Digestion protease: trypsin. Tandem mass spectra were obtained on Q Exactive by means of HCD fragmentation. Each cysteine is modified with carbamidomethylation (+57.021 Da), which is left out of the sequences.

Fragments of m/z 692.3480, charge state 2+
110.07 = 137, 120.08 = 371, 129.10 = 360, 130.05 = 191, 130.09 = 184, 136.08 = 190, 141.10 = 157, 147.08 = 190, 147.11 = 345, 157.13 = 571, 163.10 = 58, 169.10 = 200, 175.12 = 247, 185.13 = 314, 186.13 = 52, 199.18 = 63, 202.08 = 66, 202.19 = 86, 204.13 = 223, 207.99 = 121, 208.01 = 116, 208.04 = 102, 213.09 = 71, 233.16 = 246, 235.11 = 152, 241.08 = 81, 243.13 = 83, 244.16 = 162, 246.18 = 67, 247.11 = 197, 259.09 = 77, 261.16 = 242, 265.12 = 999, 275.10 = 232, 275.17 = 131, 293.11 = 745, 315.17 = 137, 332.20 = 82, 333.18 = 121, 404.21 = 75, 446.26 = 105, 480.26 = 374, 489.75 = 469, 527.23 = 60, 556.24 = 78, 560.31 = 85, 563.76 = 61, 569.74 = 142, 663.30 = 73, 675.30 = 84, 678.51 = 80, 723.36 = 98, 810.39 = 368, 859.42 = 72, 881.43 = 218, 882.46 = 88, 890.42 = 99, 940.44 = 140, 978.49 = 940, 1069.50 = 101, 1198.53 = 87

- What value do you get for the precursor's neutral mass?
  1382.681 Da, calculated as (m/z − 1.00728) × 2.

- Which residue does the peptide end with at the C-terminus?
  Lysine (K)

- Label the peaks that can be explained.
  y1-H2O	129.10
y1-NH3	130.09
Imm-Y	136.08
internal PA-CO	141.10
y1	147.11
internal PA	169.10
a2	265.12
b2-H2O	275.10
y3	275.17
b2	293.11
y4	404.21
y9++	489.75
y5	560.31
y6	723.36
y7	810.39
y8	881.43
y9	978.49

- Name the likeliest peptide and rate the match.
  EYLPASYK[Formyl]EGAK
Estimated probability: 0.90
Lower-ranked matches: none in contention

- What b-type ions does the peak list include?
  b2.

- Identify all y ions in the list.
  y1, y3, y4, y5, y6, y7, y8 and y9.

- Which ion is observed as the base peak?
  The annotation at m/z 265.12 is a2, which stands for the first 2 residues (EY), charge 1+, minus CO.